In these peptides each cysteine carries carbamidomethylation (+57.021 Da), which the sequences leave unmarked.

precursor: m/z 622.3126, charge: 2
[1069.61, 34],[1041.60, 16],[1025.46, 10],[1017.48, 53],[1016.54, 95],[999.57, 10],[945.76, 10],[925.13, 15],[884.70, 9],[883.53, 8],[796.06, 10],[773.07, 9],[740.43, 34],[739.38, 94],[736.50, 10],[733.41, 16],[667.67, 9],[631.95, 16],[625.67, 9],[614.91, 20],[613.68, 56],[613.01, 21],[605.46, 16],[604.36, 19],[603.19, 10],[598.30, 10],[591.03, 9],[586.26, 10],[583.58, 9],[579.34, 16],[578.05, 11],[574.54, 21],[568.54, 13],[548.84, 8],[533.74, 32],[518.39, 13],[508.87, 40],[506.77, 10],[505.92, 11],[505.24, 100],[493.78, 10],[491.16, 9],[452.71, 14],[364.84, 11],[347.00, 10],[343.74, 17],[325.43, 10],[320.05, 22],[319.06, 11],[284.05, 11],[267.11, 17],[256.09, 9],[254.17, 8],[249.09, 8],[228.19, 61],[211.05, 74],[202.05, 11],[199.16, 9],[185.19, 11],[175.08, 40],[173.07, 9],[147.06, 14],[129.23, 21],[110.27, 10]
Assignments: 175.08 = y1, 505.24 = y5, 733.41 = y7, 1016.54 = y9, 508.87 = y9 2+, 228.19 = b2, 739.38 = b6, 883.53 = b8, 1069.61 = b10, 613.68 = prec-H2O 2+, 740.43 = b6 isotope, 1017.48 = y9 isotope
Possible sequences:
- ARPWIDSGGER | 99%
Chemical formula: C53H82N18O17
Theoretical neutral mass: 1242.6105 Da
Precursor error: +0.1 ppm
Intensity explained: 47%
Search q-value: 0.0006
Order not fixed by the main ion series: A1-R2, P3-W4, I5-D6, S7-G8, G9-E10

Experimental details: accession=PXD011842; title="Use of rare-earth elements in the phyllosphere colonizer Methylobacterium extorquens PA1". In terms of species, the sample is from Methylorubrum extorquens PA1. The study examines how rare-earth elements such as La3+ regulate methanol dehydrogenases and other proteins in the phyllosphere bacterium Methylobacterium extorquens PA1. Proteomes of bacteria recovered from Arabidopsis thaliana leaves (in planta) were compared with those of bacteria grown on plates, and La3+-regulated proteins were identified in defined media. Sample details: strain: PA1; material: bacterial cells; setting: in planta (Arabidopsis thaliana phyllosphere). Peptides were generated by digestion with trypsin. These are HCD spectra acquired on Orbitrap Fusion. Fragment tolerance: 0.5 m/z.